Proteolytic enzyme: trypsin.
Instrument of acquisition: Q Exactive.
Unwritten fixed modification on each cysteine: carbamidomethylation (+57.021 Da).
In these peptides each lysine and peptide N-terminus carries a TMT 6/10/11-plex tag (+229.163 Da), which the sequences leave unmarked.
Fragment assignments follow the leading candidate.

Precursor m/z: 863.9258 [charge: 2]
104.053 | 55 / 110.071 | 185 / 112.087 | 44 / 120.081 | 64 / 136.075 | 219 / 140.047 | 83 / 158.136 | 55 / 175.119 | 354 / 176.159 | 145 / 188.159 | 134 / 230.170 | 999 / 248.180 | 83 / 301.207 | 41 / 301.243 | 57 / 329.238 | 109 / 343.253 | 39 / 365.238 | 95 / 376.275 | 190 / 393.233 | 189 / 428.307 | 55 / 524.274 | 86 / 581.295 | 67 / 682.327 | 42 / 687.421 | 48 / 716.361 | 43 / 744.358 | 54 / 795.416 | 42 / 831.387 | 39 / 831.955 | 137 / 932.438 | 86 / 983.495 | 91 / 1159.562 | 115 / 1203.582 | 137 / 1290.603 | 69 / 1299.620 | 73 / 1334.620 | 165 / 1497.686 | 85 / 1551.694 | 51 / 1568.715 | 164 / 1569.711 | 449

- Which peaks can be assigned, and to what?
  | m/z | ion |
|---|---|
| 175.119 | y1 +R |
| 682.327 | y6 |
| 795.416 | y7 +L |
| 983.495 | y9 +ST |
| 1203.582 | y11 +GY |
| 1334.620 | y12 +M |
| 393.233 | b1 +Y |
| 524.274 | b2 +M |
| 581.295 | b3 +G |
| 744.358 | b4 +Y |
| 831.387 | b5 +S |
| 932.438 | b6 +T |
| 1159.562 | b9 +LGG |
| 1290.603 | b10 +M |
| 365.238 | a1 |
| 716.361 | a4 |
| 104.053 | imm(M) |
| 112.087 | imm(R-NH3) |
| 136.075 | imm(Y) |
| 230.170 | whole tag |

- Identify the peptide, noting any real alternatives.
  YMGYSTLGGMYVR, 0.99

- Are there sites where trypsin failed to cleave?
  Missed sites: 0.

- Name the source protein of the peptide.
  NADP-dependent oxidoreductase domain-containing protein (NEMVEDRAFT_v1g70665, A7RPK2), residues 66 to 78.